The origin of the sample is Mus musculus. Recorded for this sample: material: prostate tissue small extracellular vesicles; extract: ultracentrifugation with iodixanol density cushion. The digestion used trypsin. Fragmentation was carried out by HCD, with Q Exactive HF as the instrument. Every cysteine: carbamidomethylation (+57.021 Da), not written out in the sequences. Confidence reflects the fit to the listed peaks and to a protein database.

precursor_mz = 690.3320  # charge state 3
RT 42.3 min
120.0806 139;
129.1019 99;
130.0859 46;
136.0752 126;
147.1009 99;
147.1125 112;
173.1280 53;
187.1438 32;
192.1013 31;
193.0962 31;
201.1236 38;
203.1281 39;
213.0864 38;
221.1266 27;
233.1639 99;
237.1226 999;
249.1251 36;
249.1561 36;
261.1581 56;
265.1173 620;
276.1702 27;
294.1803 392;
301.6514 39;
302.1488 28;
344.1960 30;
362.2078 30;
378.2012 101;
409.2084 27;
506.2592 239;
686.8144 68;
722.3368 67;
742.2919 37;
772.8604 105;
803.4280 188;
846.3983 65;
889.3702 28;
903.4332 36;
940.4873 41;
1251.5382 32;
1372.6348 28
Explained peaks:
147.11  y(1)
294.18  y(2)
409.21  y(3)
506.26  y(4)
803.43  y(7)
940.49  y(8)
1372.63  y(12)
686.81  y(12)^2+
722.34  y(13)^2+
772.86  y(14)^2+
846.40  y(15)^2+
265.12  b(2)
378.20  b(3)
129.10  y(1)-H2O
130.09  y(1)-NH3
276.17  y(2)-H2O
237.12  a(2)
173.13  internal-SL-CO
201.12  internal-SL
213.09  internal-PD
221.13  internal-FT-CO
233.16  internal-LF-CO
249.13  internal-FT
261.16  internal-LF
344.20  internal-LFT-H2O
362.21  internal-LFT
120.08  immonium F
136.08  immonium Y
Potential peptides:
1. TYLFTASCGQHPSLPDFK [99%]
Chemical formula: C94H137N23O28S; Error: +0.8 ppm; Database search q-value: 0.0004; From protein: Mucin-2 (Fcgbpl1, E9PVG8); Location: 471-488; Neutral mass: 2067.974 Da; Residues whose order the peaks leave open: T1-Y2, S7-Q10, P12-L14